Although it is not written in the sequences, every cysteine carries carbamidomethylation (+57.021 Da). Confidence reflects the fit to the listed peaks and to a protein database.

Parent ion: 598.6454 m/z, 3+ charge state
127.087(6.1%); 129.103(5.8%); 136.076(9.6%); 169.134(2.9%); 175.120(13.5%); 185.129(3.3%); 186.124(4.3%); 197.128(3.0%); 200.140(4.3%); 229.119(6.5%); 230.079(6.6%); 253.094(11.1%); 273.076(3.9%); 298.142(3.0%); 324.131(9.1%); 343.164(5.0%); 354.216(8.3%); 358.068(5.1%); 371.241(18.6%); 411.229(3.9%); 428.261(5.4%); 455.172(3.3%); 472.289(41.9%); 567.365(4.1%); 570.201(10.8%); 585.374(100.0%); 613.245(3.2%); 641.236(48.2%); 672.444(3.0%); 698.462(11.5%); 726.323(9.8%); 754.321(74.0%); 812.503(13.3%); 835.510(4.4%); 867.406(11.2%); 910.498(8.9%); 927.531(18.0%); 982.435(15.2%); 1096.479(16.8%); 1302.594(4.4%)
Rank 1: DHAMDALIDNIITPVR - firm, 99%
Monoisotopic mass: 1792.9142 Da
Error: +0.1 ppm
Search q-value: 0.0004
Observed mass: 1792.914 Da
Matched peaks:
ion	m/z
internal-PV-CO	169.13
y1	175.12
internal-AL	185.13
y3^2	186.12
internal-PV	197.13
internal-ID	229.12
internal-DN	230.08
b2	253.09
b3	324.13
internal-IDN	343.16
y3-NH3	354.22
y3	371.24
b4	455.17
y4	472.29
y5-H2O	567.37
b5	570.20
y5	585.37
a6	613.25
b6	641.24
y6	698.46
a7	726.32
b7	754.32
y7	812.50
b8	867.41
y8-NH3	910.50
y8	927.53
b9	982.44
b10	1096.48

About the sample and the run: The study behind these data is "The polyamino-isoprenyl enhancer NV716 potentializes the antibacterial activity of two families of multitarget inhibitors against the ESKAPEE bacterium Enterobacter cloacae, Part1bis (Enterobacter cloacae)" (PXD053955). The sample was taken from Enterobacter cloacae. Cleaved with trypsin. Source instrument: Q Exactive Plus. Where isotope peaks gave a fragment's charge, it was converted to its singly charged m/z.